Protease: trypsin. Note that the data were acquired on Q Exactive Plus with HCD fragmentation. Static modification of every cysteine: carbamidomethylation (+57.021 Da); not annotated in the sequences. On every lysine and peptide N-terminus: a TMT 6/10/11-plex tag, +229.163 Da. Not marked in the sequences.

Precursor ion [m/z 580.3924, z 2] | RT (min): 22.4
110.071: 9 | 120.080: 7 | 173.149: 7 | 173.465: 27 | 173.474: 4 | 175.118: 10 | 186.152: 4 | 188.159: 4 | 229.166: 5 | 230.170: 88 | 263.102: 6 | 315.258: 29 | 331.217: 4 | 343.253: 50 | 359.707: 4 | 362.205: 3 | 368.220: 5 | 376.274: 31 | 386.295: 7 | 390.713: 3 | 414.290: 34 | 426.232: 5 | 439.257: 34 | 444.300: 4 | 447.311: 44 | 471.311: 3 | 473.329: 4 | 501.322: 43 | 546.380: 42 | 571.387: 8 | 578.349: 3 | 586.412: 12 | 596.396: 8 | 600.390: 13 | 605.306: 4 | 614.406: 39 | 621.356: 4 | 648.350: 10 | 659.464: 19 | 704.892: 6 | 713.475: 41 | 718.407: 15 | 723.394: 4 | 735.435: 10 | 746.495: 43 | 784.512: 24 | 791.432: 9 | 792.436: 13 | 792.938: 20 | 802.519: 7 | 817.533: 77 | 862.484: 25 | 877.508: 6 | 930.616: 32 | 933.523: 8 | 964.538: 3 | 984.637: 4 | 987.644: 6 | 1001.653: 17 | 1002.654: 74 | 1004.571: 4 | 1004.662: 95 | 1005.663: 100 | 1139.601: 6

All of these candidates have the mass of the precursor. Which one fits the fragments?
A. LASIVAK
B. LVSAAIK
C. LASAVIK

A, peptide LASIVAK. Ion matches (b and y): 12 for A, 5 for B and 8 for C.

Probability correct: 99%
Annotation: 230.170 intact tag, 817.533 y6, 343.253 b1, 447.311 y2, 746.495 y5, 501.322 b3, 546.380 y3, 713.475 b5, 614.406 b4, 414.290 b2, 376.274 y1, 315.258 a1, 784.512 b6, 659.464 y4, 586.412 a4, 596.396 b4-H2O, 571.387 prec-H2O 2+, 386.295 a2, 473.329 a3